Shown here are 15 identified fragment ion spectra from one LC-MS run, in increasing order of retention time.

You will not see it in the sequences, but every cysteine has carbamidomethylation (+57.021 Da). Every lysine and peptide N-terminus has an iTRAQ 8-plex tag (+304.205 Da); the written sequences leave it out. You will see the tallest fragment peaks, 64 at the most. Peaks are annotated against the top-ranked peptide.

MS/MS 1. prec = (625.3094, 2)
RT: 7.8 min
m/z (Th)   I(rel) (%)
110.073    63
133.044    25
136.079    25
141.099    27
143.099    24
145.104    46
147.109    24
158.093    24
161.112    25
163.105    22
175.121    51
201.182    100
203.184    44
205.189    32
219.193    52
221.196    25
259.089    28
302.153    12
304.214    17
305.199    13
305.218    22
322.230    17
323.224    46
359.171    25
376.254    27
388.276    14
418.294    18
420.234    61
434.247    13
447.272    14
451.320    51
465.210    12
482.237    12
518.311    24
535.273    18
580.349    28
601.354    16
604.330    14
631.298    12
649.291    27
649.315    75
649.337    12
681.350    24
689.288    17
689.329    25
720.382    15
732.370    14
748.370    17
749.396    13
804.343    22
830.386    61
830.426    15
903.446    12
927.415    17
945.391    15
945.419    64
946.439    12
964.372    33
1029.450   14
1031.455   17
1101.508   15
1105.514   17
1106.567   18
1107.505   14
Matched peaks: 175.12 (y1 +R); 482.24 (y4 +YGS); 830.39 (y7 +FNS); 420.23 (b1 +D); 681.35 (b3 +FN); 158.09 (y1-NH3); 465.21 (y4-NH3)
Candidates, best first: {"DFNSYGSR": "probable"}
Precursor error: +0.1 ppm | Stretches of unproven order: F2-N3, Y5-S7

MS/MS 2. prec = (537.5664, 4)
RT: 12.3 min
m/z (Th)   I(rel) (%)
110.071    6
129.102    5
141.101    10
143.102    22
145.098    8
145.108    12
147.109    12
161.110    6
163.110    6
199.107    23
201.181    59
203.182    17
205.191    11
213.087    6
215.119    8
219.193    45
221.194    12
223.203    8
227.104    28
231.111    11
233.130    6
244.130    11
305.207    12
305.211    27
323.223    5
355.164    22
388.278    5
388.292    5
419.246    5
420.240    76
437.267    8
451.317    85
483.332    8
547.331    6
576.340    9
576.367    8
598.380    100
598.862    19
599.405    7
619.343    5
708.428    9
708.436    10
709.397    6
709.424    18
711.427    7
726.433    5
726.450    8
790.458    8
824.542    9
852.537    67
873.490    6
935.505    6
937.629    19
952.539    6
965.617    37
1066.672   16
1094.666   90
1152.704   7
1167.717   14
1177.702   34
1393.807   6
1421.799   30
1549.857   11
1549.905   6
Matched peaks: 451.32 (y1 +K); 598.38 (y2 +F); 726.45 (y3 +Q); 952.54 (y5 +PE); 420.24 (b1 +D); 852.54 (b2 +K); 965.62 (b3 +I); 1094.67 (b4 +E); 1421.80 (b7 +TPE); 1549.86 (b8 +Q); 708.44 (y3-H2O); 709.42 (y3-NH3); 419.25 (y4-H2O++); 935.51 (y5-NH3); 1177.70 (b5-H2O); 824.54 (a2); 937.63 (a3); 1066.67 (a4); 1393.81 (a7); 199.11 (int TP); 227.10 (int PE); 305.21 (whole tag)
Candidates, best first: {"DKIETPEQFK": "confident"}
Precursor error: -1.7 ppm | Stretches of unproven order: P6-E7

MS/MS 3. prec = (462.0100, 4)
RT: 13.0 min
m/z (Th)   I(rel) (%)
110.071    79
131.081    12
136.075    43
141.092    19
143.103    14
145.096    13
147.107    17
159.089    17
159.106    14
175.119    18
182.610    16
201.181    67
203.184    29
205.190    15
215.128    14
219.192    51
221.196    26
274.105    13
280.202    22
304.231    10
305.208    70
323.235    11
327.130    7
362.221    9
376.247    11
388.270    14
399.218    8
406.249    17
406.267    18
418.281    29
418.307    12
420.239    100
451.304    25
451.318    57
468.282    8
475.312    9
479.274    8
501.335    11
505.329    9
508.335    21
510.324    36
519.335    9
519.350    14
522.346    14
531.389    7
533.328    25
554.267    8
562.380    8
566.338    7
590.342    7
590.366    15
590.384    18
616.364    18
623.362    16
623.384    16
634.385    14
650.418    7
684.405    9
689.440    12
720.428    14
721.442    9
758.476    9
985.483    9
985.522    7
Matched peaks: 451.32 (y1 +K); 522.35 (y2 +A); 650.42 (y4 +GA); 721.44 (y5 +A); 420.24 (b1 +D); 533.33 (b2 +I); 616.36 (b3-H2O); 505.33 (a2)
Candidates, best first: {"DITFQNTAGAAK": "probable"}
Precursor error: -7.8 ppm | Stretches of unproven order: T3-T7, G9-A10

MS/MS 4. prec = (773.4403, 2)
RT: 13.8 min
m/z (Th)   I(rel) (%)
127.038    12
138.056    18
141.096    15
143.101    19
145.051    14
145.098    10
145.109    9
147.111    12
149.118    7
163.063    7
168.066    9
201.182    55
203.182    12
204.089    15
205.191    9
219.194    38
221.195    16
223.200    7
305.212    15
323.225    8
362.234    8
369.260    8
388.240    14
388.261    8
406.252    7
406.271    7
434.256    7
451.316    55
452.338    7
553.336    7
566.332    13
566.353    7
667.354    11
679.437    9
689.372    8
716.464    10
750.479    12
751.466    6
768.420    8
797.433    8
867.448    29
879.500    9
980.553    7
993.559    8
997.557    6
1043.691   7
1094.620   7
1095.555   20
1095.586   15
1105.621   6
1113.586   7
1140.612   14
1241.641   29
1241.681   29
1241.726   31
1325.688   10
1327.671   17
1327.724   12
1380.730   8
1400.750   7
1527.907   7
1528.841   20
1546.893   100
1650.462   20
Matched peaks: 451.32 (y1 +K); 566.35 (y2 +D); 679.44 (y3 +L); 750.48 (y4 +A); 879.50 (y5 +E); 993.56 (y6 +N); 1140.61 (y7 +F); 406.27 (b1 +T); 553.34 (b2 +F); 867.45 (b5 +NEA); 980.55 (b6 +L); 1095.56 (b7 +D); 305.21 (whole tag)
Candidates, best first: {"TFNEALDK": "confident"}
Precursor error: +0.0 ppm | Stretches of unproven order: none

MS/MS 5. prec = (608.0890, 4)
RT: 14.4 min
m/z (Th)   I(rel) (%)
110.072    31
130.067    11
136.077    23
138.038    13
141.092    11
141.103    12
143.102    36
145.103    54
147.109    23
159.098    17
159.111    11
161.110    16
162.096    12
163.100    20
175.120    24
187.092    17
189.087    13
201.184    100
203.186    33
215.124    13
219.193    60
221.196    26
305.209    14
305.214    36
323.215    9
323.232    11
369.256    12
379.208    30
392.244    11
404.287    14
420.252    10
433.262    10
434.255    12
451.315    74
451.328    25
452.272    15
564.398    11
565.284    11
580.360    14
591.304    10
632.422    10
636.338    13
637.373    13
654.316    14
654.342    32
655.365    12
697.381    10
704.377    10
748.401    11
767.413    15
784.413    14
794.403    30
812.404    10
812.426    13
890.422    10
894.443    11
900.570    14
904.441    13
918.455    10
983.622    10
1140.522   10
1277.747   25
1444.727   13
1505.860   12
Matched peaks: 451.32 (y1 +K); 580.36 (y2 +E); 369.26 (b1++ +K); 900.57 (b2 +Y); 1277.75 (b5 +TFE); 1505.86 (b7 +VE); 748.40 (y4-H2O); 983.62 (b3-H2O); 136.08 (imm. Y); 305.21 (whole tag)
Candidates, best first: {"KYTFEVESADAEK": "confident"}
Precursor error: +0.6 ppm | Stretches of unproven order: T3-E5, V6-E7, S8-A11

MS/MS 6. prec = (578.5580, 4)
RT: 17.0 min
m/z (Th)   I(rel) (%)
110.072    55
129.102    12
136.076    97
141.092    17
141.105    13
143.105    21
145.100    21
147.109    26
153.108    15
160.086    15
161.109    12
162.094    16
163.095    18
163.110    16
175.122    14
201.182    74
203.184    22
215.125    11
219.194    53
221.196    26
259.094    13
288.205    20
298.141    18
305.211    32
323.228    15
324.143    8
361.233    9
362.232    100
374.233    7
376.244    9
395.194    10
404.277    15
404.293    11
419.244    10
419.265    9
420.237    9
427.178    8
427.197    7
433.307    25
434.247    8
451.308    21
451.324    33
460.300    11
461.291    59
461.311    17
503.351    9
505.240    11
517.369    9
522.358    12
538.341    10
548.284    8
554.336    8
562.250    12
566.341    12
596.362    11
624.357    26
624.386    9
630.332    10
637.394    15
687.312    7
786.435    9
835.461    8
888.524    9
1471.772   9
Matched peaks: 451.32 (y1 +K); 566.34 (y2 +D); 637.39 (y3 +A); 362.23 (b1 +G); 461.31 (b2 +V); 624.36 (b3 +Y); 433.31 (a2); 596.36 (a3); 298.14 (int PAE); 395.19 (int PPAE); 110.07 (imm. H); 136.08 (imm. Y)
Candidates, best first: {"GVYPPAEEYINHADK": "probable"}
Precursor error: -3.3 ppm | Stretches of unproven order: P4-H12

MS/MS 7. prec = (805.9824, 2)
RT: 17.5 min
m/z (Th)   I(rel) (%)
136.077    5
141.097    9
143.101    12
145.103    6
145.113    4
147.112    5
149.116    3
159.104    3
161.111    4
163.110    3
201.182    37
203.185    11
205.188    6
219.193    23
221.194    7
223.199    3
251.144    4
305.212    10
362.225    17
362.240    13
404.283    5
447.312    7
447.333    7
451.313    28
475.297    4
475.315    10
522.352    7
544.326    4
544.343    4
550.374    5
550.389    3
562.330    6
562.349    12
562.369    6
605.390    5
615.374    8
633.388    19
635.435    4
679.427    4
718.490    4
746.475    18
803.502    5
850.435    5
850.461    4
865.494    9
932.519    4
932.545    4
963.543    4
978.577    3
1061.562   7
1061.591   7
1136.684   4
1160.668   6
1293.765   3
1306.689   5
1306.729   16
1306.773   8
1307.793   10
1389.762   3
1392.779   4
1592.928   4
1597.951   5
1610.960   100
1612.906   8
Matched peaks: 451.31 (y1 +K); 550.39 (y2 +V); 679.43 (y3 +E); 865.49 (y5 +GE); 978.58 (y6 +I); 362.24 (b1 +G); 475.32 (b2 +L); 562.35 (b3 +S); 633.39 (b4 +A); 746.48 (b5 +I); 803.50 (b6 +G); 932.55 (b7 +E); 1061.59 (b8 +E); 1160.67 (b9 +V); 544.34 (b3-H2O); 615.37 (b4-H2O); 605.39 (a4); 1610.96 (precursor); 305.21 (whole tag)
Candidates, best first: {"GLSAIGEEVK": "confident"}
Precursor error: +0.1 ppm | Stretches of unproven order: none

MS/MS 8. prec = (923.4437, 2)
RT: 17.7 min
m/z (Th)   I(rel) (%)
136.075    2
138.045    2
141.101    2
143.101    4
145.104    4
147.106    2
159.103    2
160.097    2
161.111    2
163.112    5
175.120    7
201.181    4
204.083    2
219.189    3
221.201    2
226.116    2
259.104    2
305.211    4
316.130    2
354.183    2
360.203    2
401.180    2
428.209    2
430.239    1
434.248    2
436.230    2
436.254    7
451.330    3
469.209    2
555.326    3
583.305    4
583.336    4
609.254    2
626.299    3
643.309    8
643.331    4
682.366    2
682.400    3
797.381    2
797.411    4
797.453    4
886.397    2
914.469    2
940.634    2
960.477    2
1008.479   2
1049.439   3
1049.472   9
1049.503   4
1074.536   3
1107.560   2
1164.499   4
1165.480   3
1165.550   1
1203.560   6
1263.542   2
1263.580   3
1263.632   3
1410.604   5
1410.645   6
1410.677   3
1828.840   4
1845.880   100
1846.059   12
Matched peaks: 175.12 (y1 +R); 643.31 (y5); 886.40 (y7 +NE); 1049.47 (y8 +Y); 1164.50 (y9 +D); 1263.54 (y10 +V); 1410.65 (y11 +F); 436.25 (b1 +M); 682.40 (b3 +FV); 797.41 (b4 +D); 960.48 (b5 +Y); 1074.54 (b6 +N); 1203.56 (b7 +E); 401.18 (y3-NH3); 626.30 (y5-NH3); 1410.68 (b9-H2O); 555.33 (a2); 1845.88 (precursor); 136.08 (imm. Y); 305.21 (whole tag)
Candidates, best first: {"MFVDYNEPQQDR": "confident"}
Precursor error: +3.2 ppm | Stretches of unproven order: P8-D11

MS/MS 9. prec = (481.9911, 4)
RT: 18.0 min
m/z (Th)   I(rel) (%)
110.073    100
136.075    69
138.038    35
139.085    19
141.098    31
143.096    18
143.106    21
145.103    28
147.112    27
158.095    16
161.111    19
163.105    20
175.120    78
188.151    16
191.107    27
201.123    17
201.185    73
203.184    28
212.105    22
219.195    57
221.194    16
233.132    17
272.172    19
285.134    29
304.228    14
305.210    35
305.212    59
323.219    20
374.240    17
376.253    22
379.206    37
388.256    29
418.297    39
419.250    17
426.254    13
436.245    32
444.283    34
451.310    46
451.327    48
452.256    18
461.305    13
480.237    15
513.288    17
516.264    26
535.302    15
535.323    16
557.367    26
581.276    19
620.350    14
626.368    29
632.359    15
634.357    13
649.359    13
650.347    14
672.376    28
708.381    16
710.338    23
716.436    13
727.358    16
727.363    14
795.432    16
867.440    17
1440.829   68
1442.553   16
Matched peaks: 175.12 (y1 +R); 379.21 (y3 +FG); 516.26 (y4 +H); 727.36 (y6 +PN); 452.26 (b1 +M[Oxidation]); 158.10 (y1-NH3); 710.34 (y6-NH3); 672.38 (b3-CH4SO); 708.38 (a3); 110.07 (imm. H); 305.21 (whole tag)
Candidates, best first: {"M[Oxidation]FHFISDPNHFGR": "probable"}
Precursor error: -0.2 ppm | Stretches of unproven order: F2-D7, P8-N9, F11-G12

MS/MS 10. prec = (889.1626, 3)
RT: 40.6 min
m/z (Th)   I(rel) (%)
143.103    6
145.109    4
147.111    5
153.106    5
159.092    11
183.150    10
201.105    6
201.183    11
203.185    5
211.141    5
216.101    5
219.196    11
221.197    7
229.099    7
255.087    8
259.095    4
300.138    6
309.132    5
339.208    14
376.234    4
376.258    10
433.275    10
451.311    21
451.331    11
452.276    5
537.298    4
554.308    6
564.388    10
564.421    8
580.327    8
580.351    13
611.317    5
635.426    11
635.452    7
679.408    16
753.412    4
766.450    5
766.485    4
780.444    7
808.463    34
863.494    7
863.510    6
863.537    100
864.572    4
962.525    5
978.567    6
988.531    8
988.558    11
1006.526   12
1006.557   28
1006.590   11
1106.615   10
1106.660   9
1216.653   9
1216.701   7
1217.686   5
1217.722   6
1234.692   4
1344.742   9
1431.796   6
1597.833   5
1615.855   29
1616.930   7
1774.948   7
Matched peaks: 451.31 (y1 +K); 635.45 (y3 +AL); 766.49 (y4 +M); 863.54 (y5 +P); 1106.62 (y7 +GW); 1234.69 (y8 +Q); 376.26 (b1 +A); 433.28 (b2 +G); 580.35 (b3 +F); 679.41 (b4 +V); 808.46 (b5 +E); 1006.56 (b7 +PT); 1216.70 (b9 +PI); 1344.74 (b10 +Q); 1431.80 (b11 +S); 1217.69 (y8-NH3); 988.53 (b7-H2O); 978.57 (a7); 216.10 (int QS); 300.14 (int PMA); 339.21 (int PIQ); 611.32 (int PIQSQG); 159.09 (imm. W)
Candidates, best first: {"AGFVEPTPIQSQGWPMALK": "confident"}
Precursor error: +3.8 ppm | Stretches of unproven order: P6-T7, P8-I9, G13-W14, A17-L18

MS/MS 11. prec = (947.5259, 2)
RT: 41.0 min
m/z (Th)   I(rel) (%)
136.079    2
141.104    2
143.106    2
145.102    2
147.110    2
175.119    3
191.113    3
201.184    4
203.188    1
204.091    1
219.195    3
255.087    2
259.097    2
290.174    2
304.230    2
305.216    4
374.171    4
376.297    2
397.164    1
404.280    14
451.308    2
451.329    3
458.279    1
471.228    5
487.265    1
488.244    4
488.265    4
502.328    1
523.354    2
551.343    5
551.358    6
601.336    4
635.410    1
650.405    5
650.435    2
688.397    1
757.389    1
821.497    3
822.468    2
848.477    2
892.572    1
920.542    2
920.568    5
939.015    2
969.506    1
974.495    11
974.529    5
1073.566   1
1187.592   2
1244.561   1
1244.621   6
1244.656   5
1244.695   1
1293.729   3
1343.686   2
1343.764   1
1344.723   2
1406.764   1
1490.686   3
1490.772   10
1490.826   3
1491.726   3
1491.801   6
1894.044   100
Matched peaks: 175.12 (y1 +R); 488.24 (y4 +PSE); 601.34 (y5 +I); 974.50 (y8 +PFE); 1073.57 (y9 +V); 1187.59 (y10 +N); 1244.62 (y11 +G); 1343.69 (y12 +V); 1490.77 (y13 +F); 404.28 (b1 +V); 551.34 (b2 +F); 650.41 (b3 +V); 821.50 (b5 +GN); 920.54 (b6 +V); 1293.73 (b9 +PFE); 374.17 (y3-NH3); 471.23 (y4-NH3); 523.35 (a2); 939.02 (precursor-NH3++)
Candidates, best first: {"VFVGNVPFEIPSER": "confident"}
Precursor error: +3.7 ppm | Organism: Arachis hypogaea | Stretches of unproven order: P7-E9, P11-E13

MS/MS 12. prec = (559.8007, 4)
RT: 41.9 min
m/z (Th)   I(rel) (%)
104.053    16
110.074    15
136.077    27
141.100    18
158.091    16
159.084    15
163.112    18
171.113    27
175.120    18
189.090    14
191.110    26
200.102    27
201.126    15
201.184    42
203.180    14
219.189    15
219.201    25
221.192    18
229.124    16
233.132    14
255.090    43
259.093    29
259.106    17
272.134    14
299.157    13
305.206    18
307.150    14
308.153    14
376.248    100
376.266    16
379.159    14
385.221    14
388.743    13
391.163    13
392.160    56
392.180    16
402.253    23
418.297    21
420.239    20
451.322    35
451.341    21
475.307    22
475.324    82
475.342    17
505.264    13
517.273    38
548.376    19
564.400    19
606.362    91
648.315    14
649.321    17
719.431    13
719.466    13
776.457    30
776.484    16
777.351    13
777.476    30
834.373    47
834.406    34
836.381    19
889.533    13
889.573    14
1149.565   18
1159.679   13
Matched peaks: 175.12 (y1 +R); 402.25 (y3 +IN); 517.27 (y4 +D); 648.32 (y5 +M); 777.35 (y6 +E); 834.37 (y7 +G); 376.25 (b1 +A); 475.32 (b2 +V); 606.36 (b3 +M); 719.43 (b4 +I); 776.46 (b5 +G); 889.53 (b6 +L); 1159.68 (b9 +AQA); 158.09 (y1-NH3); 272.13 (y2-NH3); 385.22 (y3-NH3); 104.05 (imm. M)
Candidates, best first: {"AVMIGLAQAGSVGEMDINR": "confident"}
Precursor error: +3.5 ppm | Stretches of unproven order: A7-A9, G10-V12, I17-N18

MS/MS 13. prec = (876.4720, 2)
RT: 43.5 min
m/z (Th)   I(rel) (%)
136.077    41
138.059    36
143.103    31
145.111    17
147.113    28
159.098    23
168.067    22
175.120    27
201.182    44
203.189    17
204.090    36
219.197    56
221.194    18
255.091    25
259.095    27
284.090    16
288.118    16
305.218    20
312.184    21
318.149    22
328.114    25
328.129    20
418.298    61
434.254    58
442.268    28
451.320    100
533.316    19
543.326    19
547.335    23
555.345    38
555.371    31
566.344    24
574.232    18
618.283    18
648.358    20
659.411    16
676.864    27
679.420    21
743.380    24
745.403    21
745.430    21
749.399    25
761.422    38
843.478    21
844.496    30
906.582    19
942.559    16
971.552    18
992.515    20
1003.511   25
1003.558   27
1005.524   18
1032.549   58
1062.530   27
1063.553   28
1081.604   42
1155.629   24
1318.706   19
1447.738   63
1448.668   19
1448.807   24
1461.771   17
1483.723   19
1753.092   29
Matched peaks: 175.12 (y1 +R); 761.42 (y7); 1003.56 (y9 +LE); 1318.71 (y12 +ISD); 434.25 (b1 +E); 547.34 (b2 +I); 749.40 (b4 +SD)
Candidates, best first: {"EISDLEGELSSIR": "probable"}
Precursor error: +2.2 ppm | Stretches of unproven order: S3-D4, L5-E6, G7-I12

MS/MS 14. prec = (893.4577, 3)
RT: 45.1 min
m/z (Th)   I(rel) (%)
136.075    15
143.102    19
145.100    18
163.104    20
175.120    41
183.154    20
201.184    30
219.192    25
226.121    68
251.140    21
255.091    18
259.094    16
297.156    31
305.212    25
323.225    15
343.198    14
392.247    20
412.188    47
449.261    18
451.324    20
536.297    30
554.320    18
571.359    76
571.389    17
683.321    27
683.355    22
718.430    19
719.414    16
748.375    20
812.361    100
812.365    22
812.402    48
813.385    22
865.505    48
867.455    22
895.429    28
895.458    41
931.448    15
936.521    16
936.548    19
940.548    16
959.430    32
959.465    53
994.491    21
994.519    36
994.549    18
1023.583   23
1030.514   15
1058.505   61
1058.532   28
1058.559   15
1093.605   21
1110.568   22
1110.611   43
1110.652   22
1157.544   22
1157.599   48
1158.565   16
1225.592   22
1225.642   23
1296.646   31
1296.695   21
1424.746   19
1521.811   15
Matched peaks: 175.12 (y1 +R); 571.36 (y5); 718.43 (y6 +F); 865.51 (y7 +F); 936.52 (y8 +A); 1110.61 (y10 +SS); 1225.64 (y11 +D); 1296.65 (y12 +A); 392.25 (b1 +S); 449.26 (b2 +G); 536.30 (b3 +S); 683.32 (b4 +M[Oxidation]); 812.37 (b5 +E); 959.43 (b6 +F); 1058.51 (b7 +V); 1157.60 (b8 +V); 554.32 (y5-NH3); 748.38 (b5-CH4SO); 994.52 (b7-CH4SO); 931.45 (a6); 1030.51 (a7); 297.16 (int PQA); 305.21 (whole tag)
Candidates, best first: {"SGSM[Oxidation]EFVVPQADSSAFFPISVR": "confident"}
Precursor error: +5.5 ppm | Stretches of unproven order: P9-Q10, P18-V21

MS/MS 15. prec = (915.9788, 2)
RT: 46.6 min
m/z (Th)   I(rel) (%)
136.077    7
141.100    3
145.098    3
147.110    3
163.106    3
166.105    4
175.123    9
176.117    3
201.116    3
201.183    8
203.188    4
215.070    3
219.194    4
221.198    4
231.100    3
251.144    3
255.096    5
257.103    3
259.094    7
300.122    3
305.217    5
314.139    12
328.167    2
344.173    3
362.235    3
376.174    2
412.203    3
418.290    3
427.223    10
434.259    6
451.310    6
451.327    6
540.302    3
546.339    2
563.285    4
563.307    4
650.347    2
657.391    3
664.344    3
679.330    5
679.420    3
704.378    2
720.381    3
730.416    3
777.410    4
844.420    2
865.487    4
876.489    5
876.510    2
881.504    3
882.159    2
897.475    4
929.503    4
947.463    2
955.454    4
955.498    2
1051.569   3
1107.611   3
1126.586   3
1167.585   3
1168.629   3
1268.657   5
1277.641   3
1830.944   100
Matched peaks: 679.33 (y5); 955.45 (y7 +FE); 1167.59 (y9 +LV); 1268.66 (y10 +T); 434.26 (b1 +E); 563.31 (b2 +E); 664.34 (b3 +T); 876.49 (b5 +LV); 1830.94 (precursor)
Candidates, best first: {"EETLVFEIEFDR": "probable"}
Precursor error: +4.2 ppm | Organism: Arachis hypogaea | Stretches of unproven order: L4-V5, F6-E7, I8-R12

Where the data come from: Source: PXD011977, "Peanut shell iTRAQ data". The biological material was derived from Arachis hypogaea. Sample conditions: run type: fraction series; material: shell; extract: high-pH reversed-phase peptide fraction; itraq channels: mixed treatment conditions. Digestion enzyme: trypsin. Mass spectrometer used: TripleTOF 5600.